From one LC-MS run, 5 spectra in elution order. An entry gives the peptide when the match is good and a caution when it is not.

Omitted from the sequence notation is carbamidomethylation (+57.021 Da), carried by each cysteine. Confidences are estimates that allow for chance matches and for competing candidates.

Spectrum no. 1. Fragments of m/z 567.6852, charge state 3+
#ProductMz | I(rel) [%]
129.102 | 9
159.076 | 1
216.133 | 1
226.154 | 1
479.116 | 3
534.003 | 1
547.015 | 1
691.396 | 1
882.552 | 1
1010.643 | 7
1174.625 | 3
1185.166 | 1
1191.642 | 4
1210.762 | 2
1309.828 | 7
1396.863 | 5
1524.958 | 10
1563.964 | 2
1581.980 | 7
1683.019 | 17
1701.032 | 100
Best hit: NSRIKLGLKSLVSKGT
Reliability: 0.45
Not ruled out: NSRIKLGIKSLVSKGT 0.45
Leucine and isoleucine cannot be told apart here.
Fragment assignments, taking the likeliest candidate: 691.396 y7+; 882.552 b8+; 1010.643 b9+; 1210.762 b11+; 1309.828 b12+; 1396.863 b13+; 1524.958 b14+; 1581.980 b15+; 159.076 y2-H2O+; 1563.964 b15-H2O+; 1701.032 parent+

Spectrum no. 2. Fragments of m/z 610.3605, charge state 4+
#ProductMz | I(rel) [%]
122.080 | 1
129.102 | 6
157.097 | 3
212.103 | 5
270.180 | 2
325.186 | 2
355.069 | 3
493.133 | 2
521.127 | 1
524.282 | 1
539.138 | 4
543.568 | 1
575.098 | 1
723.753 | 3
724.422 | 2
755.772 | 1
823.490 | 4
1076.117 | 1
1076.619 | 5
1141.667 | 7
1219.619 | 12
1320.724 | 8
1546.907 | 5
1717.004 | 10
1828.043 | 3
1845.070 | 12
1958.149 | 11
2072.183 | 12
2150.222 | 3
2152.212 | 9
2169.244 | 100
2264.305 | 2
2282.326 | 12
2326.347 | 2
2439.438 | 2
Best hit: GVLPNIQAVLLPKKTESHHKTK
Reliability: 0.90
Fragment assignments: 1320.724 y11+; 1546.907 y13+; 823.490 y14++; 1717.004 y15+; 1845.070 y16+; 1958.149 y17+; 2072.183 y18+; 2169.244 y19+; 723.753 y19+++; 2282.326 y20+; 1141.667 y20++; 157.097 b2+; 270.180 b3+; 1828.043 y16-NH3+; 2152.212 y19-NH3+; 1076.117 y19-H2O++; 1076.619 y19-NH3++; 2264.305 y20-H2O+; 129.102 a2+; 212.103 int. PN; 325.186 int. LPN; 524.282 int. PNIQA

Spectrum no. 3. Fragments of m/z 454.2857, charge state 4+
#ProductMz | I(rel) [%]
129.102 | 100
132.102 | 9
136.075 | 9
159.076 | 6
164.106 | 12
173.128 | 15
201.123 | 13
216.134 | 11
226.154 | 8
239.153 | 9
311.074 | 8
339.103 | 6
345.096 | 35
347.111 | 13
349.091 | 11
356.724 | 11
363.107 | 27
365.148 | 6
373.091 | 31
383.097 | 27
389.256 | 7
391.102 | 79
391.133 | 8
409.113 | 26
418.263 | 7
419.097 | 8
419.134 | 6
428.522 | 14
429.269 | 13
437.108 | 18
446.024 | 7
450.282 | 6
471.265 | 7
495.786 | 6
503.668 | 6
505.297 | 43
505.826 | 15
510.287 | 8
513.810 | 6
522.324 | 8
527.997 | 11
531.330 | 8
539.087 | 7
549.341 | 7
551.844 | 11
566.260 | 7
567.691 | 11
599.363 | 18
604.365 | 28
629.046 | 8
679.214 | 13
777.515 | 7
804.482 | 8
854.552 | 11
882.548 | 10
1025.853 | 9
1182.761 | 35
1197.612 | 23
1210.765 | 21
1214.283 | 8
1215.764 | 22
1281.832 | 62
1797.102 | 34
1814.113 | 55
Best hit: NSRIKLGLKSLVSKGTL
Reliability: 0.50
Not ruled out: NSRIKLGIKSLVSKGTL 0.50
Leucine and isoleucine cannot be told apart here.
Fragment assignments, taking the likeliest candidate: 132.102 y1+; 418.263 y4+; 505.297 y5+; 604.365 y6+; 804.482 y8+; 551.844 y11++; 1215.764 y12+; 471.265 b4+; 599.363 b5+; 356.724 b6++; 882.548 b8+; 505.826 b9++; 549.341 b10++; 1210.765 b11+; 527.997 b15+++; 201.123 y4-NH3++; 854.552 a8+; 1182.761 a11+; 1814.113 parent+

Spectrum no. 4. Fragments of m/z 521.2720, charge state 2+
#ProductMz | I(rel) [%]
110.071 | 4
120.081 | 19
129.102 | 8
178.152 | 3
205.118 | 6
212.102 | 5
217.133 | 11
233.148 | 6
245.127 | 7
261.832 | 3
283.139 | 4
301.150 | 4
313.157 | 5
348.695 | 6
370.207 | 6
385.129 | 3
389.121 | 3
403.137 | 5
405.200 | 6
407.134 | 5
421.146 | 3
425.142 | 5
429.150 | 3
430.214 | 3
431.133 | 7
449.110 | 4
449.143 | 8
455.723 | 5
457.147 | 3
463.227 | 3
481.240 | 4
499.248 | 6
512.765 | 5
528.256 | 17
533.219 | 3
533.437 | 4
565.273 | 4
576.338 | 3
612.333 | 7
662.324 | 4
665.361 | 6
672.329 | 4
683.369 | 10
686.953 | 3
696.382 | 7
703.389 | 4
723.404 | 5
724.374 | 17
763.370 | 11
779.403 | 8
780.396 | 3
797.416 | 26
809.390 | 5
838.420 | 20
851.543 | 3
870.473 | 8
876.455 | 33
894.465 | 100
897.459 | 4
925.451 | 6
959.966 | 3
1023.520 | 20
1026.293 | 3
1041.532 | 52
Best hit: FPNAIEHTL
Reliability: 0.99
Fragment assignments: 233.148 y2+; 370.207 y3+; 499.248 y4+; 612.333 y5+; 683.369 y6+; 797.416 y7+; 894.465 y8+; 245.127 b2+; 672.329 b6+; 809.390 b7+; 405.200 b7++; 455.723 b8++; 481.240 y4-H2O+; 665.361 y6-H2O+; 779.403 y7-H2O+; 876.455 y8-H2O+; 217.133 a2+; 1041.532 parent+; 212.102 int. PN; 283.139 int. PNA; 662.324 int. PNAIEH; 110.071 immonium H; 120.081 immonium F

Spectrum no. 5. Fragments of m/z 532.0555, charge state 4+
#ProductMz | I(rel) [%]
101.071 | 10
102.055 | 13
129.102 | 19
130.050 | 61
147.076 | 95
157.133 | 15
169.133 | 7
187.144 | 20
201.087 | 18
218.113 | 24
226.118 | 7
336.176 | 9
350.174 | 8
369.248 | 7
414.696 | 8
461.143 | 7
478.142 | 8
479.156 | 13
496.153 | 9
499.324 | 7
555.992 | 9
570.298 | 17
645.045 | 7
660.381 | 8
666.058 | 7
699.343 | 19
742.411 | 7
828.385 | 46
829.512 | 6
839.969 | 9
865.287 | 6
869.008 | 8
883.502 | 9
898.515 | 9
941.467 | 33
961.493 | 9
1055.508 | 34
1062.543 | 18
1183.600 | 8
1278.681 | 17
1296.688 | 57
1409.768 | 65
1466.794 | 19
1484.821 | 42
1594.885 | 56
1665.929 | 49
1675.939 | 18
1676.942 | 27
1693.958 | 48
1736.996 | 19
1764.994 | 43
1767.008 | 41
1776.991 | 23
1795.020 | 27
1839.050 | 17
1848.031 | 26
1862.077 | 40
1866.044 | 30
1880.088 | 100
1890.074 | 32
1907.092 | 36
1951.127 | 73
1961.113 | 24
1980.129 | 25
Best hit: AIRNDEELNKLLGKVTIAQ
Reliability: 0.99
Fragment assignments: 147.076 y1+; 218.113 y2+; 829.512 y8+; 570.298 b5+; 699.343 b6+; 350.174 b6++; 828.385 b7+; 414.696 b7++; 941.467 b8+; 1055.508 b9+; 1183.600 b10+; 1296.688 b11+; 1409.768 b12+; 1466.794 b13+; 1594.885 b14+; 1693.958 b15+; 1795.020 b16+; 660.381 b18+++; 130.050 y1-NH3+; 201.087 y2-NH3+; 1278.681 b11-H2O+; 1675.939 b15-H2O+; 1676.942 b15-NH3+; 1776.991 b16-H2O+; 1890.074 b17-H2O+; 1961.113 b18-H2O+; 157.133 a2+; 1767.008 a16+; 101.071 immonium Q; 102.055 immonium E

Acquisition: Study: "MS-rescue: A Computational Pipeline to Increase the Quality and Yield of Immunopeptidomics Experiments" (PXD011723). Material from Homo sapiens was analysed. Recorded for this sample: strain: Jurkat; material: cells; health: T-cell acute lymphoblastic leukemia; treatment: lysis with sodium deoxycholate; dose: 0.25% (w/v); extract: HLA class I immunoprecipitation (W6/32); fraction: pooled odd fractions. Enzyme field: none; sample not digested. The experiment used Orbitrap Fusion Lumos as its mass spectrometer.